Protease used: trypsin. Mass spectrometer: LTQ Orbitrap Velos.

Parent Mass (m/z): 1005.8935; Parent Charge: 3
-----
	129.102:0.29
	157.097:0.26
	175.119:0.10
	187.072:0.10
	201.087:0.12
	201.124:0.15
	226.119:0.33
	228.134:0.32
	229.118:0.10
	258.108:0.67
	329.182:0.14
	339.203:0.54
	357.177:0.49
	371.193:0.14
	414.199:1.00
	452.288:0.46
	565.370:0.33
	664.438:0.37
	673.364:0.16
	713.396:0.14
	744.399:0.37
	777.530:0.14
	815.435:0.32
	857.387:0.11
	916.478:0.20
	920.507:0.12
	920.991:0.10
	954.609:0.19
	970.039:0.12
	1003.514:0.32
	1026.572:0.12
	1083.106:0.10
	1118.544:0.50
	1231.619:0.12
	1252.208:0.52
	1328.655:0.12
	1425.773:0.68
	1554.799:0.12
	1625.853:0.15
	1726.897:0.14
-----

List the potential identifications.
[+43.0058]-IAEGVPQLLIVLTAEPSGDDVRGPSVVLK (confidence 90%)

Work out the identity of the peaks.
- 954.61: y9
- 1425.77: y14
- 713.40: y14 2+
- 1554.80: y15
- 1625.85: y16
- 1726.90: y17
- 920.51: y18 2+
- 970.04: y19 2+
- 1026.57: y20 2+
- 1083.11: y21 2+
- 1252.21: y24 2+
- 157.10: b1
- 228.13: b2
- 357.18: b3
- 414.20: b4
- 129.10: a1
- 329.18: a3
- 187.07: internal EG
- 201.09: internal AE
- 226.12: internal PQ
- 258.11: internal AEG
- 339.20: internal PQL
- 452.29: internal PQLL
- 565.37: internal PQLLI
- 664.44: internal PQLLIV

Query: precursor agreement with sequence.
Calc. m/z 1005.8957, error -2.2 ppm.

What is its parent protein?
Collagen alpha-3(VI) chain (Col6a3, E9PWQ3), residues 1125 to 1153.

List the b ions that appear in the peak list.
b1, b2, b3 and b4.